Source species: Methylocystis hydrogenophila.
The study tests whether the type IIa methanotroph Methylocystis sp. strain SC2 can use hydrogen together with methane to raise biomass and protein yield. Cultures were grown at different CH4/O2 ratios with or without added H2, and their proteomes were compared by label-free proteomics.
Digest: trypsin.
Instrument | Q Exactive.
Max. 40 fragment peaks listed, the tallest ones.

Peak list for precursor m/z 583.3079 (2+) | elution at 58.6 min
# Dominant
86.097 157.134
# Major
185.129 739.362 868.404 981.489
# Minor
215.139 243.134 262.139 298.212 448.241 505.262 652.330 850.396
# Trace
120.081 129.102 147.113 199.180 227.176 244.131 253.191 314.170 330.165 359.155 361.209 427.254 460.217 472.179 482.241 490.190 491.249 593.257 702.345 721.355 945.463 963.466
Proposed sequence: AIIESFGSVDK
Match probability: 0.99
PTMs: none
Intensity explained: 97%
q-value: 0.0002
Stretches of unproven order: A1-I2
Peak labels: 147.113 [y1], 262.139 [y2], 361.209 [y3], 448.241 [y4], 505.262 [y5], 652.330 [y6], 739.362 [y7], 868.404 [y8], 981.489 [y9], 491.249 [y9++], 185.129 [b2], 298.212 [b3], 427.254 [b4], 129.102 [y1-H2O], 244.131 [y2-H2O], 721.355 [y7-H2O], 850.396 [y8-H2O], 482.241 [y9-H2O++], 157.134 [a2], 199.180 [internal II-CO], 215.139 [internal IE-CO], 227.176 [internal II], 243.134 [internal IE], 330.165 [internal IES], 359.155 [internal GSVD], 86.097 [immonium L/I], 120.081 [immonium F]